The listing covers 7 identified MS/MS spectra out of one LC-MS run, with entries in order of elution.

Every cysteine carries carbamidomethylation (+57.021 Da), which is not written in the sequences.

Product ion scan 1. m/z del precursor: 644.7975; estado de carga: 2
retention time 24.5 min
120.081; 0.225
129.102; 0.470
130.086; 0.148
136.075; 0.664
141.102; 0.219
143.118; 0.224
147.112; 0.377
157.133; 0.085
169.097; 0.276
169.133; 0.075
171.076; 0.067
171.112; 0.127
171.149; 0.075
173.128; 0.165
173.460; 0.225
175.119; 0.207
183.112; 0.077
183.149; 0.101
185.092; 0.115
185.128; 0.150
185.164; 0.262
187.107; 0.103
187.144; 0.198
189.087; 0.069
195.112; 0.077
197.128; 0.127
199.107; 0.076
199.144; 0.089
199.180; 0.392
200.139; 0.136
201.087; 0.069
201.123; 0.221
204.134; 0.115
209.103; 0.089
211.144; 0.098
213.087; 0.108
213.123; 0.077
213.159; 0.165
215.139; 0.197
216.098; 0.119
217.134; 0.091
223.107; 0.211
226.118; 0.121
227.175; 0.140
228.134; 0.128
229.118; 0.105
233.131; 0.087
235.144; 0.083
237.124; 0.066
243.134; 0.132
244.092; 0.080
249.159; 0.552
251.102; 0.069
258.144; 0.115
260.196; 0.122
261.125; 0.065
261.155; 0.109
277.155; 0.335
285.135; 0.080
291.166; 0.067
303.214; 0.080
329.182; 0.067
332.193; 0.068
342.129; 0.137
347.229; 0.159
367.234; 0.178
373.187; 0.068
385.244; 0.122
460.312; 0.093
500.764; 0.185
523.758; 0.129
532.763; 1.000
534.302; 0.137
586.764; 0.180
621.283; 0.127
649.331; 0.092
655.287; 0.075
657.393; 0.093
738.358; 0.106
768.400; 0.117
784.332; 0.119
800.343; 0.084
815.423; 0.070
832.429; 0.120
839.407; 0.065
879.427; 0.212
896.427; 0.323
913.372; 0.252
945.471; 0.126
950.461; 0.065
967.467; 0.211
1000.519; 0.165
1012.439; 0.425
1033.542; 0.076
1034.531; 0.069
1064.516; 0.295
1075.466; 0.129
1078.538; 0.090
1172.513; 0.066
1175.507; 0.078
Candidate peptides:
1. LYVEECYANK [99%]
Modifications: only the fixed ones
Error: -0.1 ppm
Share of listed intensity explained: 23%
Cleavages seen: 8 of 9
Ion assignments:
| m/z | ion |
|---|---|
| 129.102 | y1-18 |
| 130.086 | y1-17 |
| 136.075 | immonium Y |
| 147.112 | y1 |
| 249.159 | a2 |
| 261.155 | y2 |
| 277.155 | b2 |
| 332.193 | y3 |
| 655.287 | y5 |
| 784.332 | y6 |
| 913.372 | y7 |
| 1012.439 | y8 |
| 1175.507 | y9 |

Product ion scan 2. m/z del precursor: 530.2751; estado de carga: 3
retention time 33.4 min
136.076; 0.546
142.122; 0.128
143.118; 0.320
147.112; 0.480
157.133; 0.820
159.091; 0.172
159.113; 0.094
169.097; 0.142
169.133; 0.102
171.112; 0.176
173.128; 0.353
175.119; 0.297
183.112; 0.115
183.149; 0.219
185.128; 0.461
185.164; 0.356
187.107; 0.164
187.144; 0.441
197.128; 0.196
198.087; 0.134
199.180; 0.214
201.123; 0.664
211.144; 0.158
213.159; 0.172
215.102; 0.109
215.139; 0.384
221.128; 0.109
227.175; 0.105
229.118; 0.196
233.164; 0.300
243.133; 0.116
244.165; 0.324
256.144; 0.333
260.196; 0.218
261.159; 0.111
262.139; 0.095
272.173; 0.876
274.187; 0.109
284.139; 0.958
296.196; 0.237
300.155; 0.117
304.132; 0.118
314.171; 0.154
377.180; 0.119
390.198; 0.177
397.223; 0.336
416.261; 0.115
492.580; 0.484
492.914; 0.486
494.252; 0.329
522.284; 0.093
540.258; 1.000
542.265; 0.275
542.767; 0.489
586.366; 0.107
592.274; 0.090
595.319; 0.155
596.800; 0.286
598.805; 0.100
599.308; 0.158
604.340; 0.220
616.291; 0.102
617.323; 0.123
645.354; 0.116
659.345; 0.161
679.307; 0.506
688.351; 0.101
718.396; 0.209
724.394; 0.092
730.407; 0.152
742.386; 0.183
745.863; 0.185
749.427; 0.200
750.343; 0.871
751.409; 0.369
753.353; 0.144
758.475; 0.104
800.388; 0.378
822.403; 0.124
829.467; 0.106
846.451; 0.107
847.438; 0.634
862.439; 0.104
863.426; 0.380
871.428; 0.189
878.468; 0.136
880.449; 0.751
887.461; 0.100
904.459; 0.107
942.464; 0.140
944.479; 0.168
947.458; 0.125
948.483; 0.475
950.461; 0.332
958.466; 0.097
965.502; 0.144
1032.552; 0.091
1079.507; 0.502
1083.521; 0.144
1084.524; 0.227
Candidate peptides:
1. IPWIPASAHEENPK [90%]
Modifications: none
Error: -0.7 ppm
Share of listed intensity explained: 18%
Cleavages seen: 8 of 13
Ion assignments:
| m/z | ion |
|---|---|
| 147.112 | y1 |
| 159.091 | immonium W |
| 183.149 | a2 |
| 211.144 | b2 |
| 244.165 | y2 |
| 377.180 | y6^2 |
| 397.223 | b3 |
| 492.580 | y13^3 |
| 492.914 | y13^3 M+1 |
| 540.258 | y10^2 |
| 596.800 | y11^2 |
| 616.291 | y5 |
| 753.353 | y6 |
| 1079.507 | y10 |

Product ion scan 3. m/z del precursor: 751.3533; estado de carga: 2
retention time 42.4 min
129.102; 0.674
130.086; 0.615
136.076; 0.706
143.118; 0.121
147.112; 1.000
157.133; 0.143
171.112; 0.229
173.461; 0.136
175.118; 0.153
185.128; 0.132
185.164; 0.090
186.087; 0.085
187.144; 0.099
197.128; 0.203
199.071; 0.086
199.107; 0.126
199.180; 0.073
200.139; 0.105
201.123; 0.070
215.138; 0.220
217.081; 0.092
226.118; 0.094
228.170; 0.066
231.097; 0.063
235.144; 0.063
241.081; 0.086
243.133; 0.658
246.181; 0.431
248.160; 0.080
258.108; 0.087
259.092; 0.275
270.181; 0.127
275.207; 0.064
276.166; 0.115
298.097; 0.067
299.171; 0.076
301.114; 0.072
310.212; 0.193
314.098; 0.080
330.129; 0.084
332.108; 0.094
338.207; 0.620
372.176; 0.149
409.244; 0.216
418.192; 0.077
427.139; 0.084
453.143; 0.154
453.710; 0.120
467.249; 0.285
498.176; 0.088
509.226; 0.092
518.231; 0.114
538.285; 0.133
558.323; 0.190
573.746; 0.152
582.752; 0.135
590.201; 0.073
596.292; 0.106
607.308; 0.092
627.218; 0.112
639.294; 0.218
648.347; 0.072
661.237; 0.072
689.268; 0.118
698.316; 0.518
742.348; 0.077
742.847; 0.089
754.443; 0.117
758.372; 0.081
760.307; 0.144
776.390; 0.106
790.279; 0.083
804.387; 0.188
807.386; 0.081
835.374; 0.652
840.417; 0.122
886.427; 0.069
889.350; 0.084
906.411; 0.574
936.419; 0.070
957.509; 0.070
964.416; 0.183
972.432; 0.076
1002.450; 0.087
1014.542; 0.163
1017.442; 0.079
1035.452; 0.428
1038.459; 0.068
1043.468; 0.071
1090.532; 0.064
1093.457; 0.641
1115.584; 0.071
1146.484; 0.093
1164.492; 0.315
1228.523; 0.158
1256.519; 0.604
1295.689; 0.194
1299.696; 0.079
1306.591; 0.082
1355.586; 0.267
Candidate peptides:
1. [Gln->pyro-Glu]-QLLEEAHCEYVK [99%]
Modifications: cyclisation to pyroglutamate on the N-terminus
Error: +0.1 ppm
Share of listed intensity explained: 72%
Cleavages seen: 10 of 11
Ion assignments:
| m/z | ion |
|---|---|
| 129.102 | y1-18 |
| 130.086 | y1-17 |
| 136.076 | immonium Y |
| 147.112 | y1 |
| 197.128 | a2 |
| 215.138 | LE-28 internal |
| 228.170 | y2-18 |
| 231.097 | EE-28 internal |
| 241.081 | EE-18 internal |
| 243.133 | LE internal |
| 246.181 | y2 |
| 259.092 | EE internal |
| 298.097 | HC internal |
| 310.212 | a3 |
| 330.129 | EEA internal |
| 338.207 | b3 |
| 372.176 | LEE internal |
| 409.244 | y3 |
| 418.192 | y6^2 |
| 427.139 | HCE internal |
| 453.143 | CEY internal |
| 453.710 | y7^2 |
| 467.249 | b4 |
| 498.176 | EAHC internal |
| 509.226 | y8-18^2 |
| 518.231 | y8^2 |
| 538.285 | y4 |
| 573.746 | y9-18^2 |
| 582.752 | y9^2 |
| 590.201 | HCEY internal |
| 596.292 | b5 |
| 639.294 | y10^2 |
| 698.316 | y5 |
| 742.348 | precursor-18^2 |
| 742.847 | precursor-18^2 M+1 |
| 776.390 | a7 |
| 804.387 | b7 |
| 835.374 | y6 |
| 906.411 | y7 |
| 936.419 | a8 |
| 964.416 | b8 |
| 1017.442 | y8-18 |
| 1035.452 | y8 |
| 1093.457 | b9 |
| 1146.484 | y9-18 |
| 1164.492 | y9 |
| 1228.523 | a10 |
| 1256.519 | b10 |
| 1355.586 | b11 |

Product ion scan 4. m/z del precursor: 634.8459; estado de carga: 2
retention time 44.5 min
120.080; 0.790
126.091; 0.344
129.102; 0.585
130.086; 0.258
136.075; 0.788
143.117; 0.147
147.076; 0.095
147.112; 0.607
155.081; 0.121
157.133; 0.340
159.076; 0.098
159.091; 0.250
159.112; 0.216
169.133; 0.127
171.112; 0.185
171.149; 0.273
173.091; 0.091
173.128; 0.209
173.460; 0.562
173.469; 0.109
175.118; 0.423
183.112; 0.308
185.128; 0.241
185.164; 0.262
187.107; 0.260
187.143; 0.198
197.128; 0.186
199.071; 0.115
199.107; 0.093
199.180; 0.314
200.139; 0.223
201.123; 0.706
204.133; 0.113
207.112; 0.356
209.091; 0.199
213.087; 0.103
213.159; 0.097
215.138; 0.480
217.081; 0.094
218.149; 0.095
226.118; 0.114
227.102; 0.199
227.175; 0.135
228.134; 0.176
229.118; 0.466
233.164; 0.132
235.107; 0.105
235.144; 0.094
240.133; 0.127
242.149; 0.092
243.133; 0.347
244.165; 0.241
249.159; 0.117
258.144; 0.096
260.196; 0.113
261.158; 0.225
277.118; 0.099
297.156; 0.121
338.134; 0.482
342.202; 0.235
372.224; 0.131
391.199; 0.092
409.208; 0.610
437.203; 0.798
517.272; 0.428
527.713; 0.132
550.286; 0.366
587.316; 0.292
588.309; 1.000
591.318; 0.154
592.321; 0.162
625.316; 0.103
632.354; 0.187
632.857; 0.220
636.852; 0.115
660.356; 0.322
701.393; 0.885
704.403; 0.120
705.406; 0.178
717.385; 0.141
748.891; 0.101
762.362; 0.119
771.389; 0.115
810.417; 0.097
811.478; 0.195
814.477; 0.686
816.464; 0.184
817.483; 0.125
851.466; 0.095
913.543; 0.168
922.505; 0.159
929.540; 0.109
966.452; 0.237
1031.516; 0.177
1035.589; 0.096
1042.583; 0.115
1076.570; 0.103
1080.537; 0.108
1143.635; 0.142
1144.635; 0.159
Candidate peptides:
1. EPEVLIAGGLDR [99%]
Modifications: none
Error: +0.0 ppm
Share of listed intensity explained: 26%
Cleavages seen: 7 of 11
Ion assignments:
| m/z | ion |
|---|---|
| 175.118 | y1 |
| 199.107 | a2 |
| 209.091 | b2-18 |
| 227.102 | b2 |
| 228.134 | GGL internal |
| 242.149 | IAG internal |
| 338.134 | b3-18 |
| 342.202 | EVL internal |
| 437.203 | b4-18 |
| 517.272 | y5 |
| 550.286 | b5-18 |
| 588.309 | y6 |
| 701.393 | y7 |
| 814.477 | y8 |
| 913.543 | y9 |
| 1042.583 | y10 |

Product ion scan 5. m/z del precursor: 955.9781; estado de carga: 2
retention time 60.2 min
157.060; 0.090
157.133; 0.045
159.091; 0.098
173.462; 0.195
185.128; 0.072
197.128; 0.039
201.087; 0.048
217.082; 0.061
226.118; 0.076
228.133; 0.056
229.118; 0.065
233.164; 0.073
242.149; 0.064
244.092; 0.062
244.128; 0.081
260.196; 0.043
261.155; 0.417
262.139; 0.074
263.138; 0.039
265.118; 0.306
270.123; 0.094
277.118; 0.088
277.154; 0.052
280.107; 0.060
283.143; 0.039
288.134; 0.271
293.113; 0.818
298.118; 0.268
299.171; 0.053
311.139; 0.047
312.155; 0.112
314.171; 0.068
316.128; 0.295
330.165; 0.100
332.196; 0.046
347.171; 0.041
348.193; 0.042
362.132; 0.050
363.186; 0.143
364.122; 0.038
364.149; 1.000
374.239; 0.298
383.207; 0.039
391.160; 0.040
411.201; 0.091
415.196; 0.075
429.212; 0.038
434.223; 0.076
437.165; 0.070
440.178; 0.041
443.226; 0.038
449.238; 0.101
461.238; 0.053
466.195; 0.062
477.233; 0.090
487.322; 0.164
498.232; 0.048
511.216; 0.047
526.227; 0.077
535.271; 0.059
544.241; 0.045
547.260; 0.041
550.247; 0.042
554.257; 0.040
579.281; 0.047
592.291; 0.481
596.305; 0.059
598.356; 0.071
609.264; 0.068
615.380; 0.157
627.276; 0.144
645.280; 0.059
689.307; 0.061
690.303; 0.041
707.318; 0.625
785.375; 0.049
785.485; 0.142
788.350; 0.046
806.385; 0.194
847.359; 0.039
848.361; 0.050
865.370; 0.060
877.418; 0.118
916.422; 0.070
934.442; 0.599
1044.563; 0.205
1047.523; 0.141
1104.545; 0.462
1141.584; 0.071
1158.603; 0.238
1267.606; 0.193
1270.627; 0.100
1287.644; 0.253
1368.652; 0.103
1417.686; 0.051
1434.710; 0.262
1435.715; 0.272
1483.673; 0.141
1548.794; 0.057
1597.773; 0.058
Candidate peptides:
1. YEALFENSGDGIQIINK [99%]
Modifications: none
Error: -0.3 ppm
Share of listed intensity explained: 41%
Cleavages seen: 11 of 16
Ion assignments:
| m/z | ion |
|---|---|
| 244.128 | y2-17 |
| 261.155 | y2 |
| 265.118 | a2 |
| 293.113 | b2 |
| 299.171 | GIQ internal |
| 314.171 | EAL internal |
| 332.196 | ALF internal |
| 364.149 | b3 |
| 374.239 | y3 |
| 391.160 | FEN internal |
| 449.238 | a4 |
| 461.238 | EALF internal |
| 477.233 | b4 |
| 487.322 | y4 |
| 598.356 | y5-17 |
| 615.380 | y5 |
| 785.485 | y7 |
| 1044.563 | y10 |
| 1141.584 | y11-17 |
| 1158.603 | y11 |
| 1270.627 | y12-17 |
| 1287.644 | y12 |
| 1417.686 | y13-17 |
| 1434.710 | y13 |
| 1435.715 | y13 M+1 |

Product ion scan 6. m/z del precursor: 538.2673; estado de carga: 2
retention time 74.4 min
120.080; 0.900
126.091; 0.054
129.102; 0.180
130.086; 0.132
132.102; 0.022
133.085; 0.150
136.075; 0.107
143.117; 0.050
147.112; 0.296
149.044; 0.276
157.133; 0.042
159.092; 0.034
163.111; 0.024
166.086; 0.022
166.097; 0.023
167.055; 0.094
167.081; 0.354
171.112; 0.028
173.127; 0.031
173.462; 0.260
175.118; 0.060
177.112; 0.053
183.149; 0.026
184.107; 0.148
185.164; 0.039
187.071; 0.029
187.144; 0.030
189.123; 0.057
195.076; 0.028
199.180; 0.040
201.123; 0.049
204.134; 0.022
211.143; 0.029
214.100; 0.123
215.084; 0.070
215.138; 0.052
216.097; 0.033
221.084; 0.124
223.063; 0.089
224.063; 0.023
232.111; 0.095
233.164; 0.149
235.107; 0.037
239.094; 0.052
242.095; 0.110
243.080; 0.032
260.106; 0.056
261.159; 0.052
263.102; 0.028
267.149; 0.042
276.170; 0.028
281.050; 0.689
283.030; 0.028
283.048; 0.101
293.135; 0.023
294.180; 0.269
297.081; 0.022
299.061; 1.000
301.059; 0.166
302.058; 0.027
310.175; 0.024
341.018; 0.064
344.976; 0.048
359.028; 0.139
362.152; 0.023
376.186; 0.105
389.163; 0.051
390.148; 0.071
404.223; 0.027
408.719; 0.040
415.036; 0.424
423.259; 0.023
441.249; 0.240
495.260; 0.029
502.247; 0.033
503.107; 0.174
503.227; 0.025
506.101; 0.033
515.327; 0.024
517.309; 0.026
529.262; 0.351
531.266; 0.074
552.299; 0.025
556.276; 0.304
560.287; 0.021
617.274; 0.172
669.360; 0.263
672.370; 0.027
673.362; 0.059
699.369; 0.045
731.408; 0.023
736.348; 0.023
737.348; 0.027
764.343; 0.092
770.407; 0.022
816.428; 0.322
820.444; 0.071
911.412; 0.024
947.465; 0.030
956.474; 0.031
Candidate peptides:
1. QMFLDFFK [99%]
Modifications: none
Error: -0.7 ppm
Share of listed intensity explained: 39%
Cleavages seen: 7 of 7
Ion assignments:
| m/z | ion |
|---|---|
| 120.080 | immonium F |
| 129.102 | y1-18 |
| 130.086 | y1-17 |
| 147.112 | y1 |
| 232.111 | a2 |
| 242.095 | b2-18 |
| 243.080 | b2-17 |
| 260.106 | b2 |
| 276.170 | y2-18 |
| 294.180 | y2 |
| 376.186 | FLD internal |
| 389.163 | b3-18 |
| 390.148 | b3-17 |
| 408.719 | y6^2 |
| 441.249 | y3 |
| 502.247 | b4-18 |
| 503.227 | b4-17 |
| 529.262 | precursor-18^2 |
| 556.276 | y4 |
| 617.274 | b5-18 |
| 669.360 | y5 |
| 764.343 | b6-18 |
| 816.428 | y6 |
| 911.412 | b7-18 |
| 947.465 | y7 |

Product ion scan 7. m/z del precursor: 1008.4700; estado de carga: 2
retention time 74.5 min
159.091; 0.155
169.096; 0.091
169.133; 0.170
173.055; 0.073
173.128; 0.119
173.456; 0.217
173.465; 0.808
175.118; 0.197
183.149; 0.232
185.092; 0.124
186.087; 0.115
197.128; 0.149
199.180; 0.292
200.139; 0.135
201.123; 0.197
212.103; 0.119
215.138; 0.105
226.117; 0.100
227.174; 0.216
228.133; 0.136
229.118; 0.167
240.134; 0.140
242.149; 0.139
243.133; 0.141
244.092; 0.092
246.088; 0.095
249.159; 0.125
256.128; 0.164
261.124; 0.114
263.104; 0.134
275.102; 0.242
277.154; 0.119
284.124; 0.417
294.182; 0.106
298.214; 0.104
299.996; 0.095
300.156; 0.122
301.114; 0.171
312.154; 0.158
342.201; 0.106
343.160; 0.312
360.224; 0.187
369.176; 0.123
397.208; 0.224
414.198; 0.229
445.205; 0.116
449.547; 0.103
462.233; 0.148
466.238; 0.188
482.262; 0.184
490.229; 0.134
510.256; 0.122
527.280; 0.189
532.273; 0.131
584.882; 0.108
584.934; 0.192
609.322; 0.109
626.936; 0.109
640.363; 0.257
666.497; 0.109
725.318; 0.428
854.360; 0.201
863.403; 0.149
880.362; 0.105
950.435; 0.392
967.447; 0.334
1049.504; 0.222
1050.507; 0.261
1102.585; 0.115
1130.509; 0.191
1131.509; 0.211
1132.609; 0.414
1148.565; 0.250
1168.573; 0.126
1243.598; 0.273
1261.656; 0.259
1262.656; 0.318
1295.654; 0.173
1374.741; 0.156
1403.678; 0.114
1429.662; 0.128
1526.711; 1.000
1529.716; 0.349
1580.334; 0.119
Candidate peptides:
1. DGLGFPADLYLEGSDQYR [99%]
Modifications: none
Error: -0.9 ppm
Share of listed intensity explained: 34%
Cleavages seen: 11 of 17
Ion assignments:
| m/z | ion |
|---|---|
| 173.055 | b2 |
| 175.118 | y1 |
| 228.133 | GLG internal |
| 284.124 | PAD internal |
| 300.156 | ADL internal |
| 343.160 | b4 |
| 397.208 | PADL internal |
| 462.233 | a5 |
| 466.238 | y3 |
| 490.229 | b5 |
| 725.318 | y6 |
| 854.360 | y7 |
| 950.435 | y8-17 |
| 967.447 | y8 |
| 1049.504 | b10 |
| 1050.507 | b10 M+1 |
| 1130.509 | y9 |
| 1131.509 | y9 M+1 |
| 1243.598 | y10 |
| 1429.662 | y12 |
| 1526.711 | y13 |

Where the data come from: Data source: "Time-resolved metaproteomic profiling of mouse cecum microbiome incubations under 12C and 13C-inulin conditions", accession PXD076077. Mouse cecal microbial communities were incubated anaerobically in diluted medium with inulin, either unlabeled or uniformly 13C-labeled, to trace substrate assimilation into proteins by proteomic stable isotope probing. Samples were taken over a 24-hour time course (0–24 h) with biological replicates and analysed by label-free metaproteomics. Digestion: trypsin. Fragmentation: HCD; instrument: Orbitrap Fusion.